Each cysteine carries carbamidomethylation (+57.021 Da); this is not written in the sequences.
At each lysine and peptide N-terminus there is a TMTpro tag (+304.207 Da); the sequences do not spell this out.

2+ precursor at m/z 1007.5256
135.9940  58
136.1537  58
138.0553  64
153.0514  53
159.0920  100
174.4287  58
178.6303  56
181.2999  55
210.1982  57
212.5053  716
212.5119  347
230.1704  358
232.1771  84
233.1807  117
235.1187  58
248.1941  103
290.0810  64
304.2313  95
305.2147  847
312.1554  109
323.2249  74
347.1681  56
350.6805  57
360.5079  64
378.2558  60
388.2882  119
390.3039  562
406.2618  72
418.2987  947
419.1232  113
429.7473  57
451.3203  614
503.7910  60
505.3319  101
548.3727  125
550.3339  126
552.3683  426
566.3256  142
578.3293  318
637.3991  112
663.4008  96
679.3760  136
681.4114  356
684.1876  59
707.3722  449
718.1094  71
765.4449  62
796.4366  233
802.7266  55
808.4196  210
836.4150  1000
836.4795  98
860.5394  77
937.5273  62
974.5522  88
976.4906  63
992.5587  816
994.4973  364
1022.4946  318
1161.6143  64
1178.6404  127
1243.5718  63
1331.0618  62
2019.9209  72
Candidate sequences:
  LCEEWPVDETK (prob. 0.99)
Mods: only the fixed ones
Formula: C77[13C]14H142N16[15N]4O28S
Monoisotopic mass: 2013.0374 Da
Bond coverage: 9 of 10
Observed mass: 2013.037 Da
Order taken from the database: P6-V7
Peak annotations: immonium W = 159.0920 | int(CE) = 290.0810 | intact tag = 305.2147 | int(PVD) = 312.1554 | a1 = 390.3039 | b1 = 418.2987 | int(CEE) = 419.1232 | y1 = 451.3203 | a2 = 550.3339 | y2 = 552.3683 | b2 = 578.3293 | y3-H2O = 663.4008 | a3 = 679.3760 | y3 = 681.4114 | b3 = 707.3722 | y4 = 796.4366 | a4 = 808.4196 | b4 = 836.4150 | y6-H2O = 974.5522 | y6 = 992.5587 | a5 = 994.4973 | b5 = 1022.4946 | y7-NH3 = 1161.6143 | y7 = 1178.6404

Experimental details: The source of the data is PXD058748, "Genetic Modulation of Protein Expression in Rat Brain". The specimen is from Rattus norvegicus. Protease used: trypsin. Spectra were acquired by HCD fragmentation; the instrument was Orbitrap Fusion.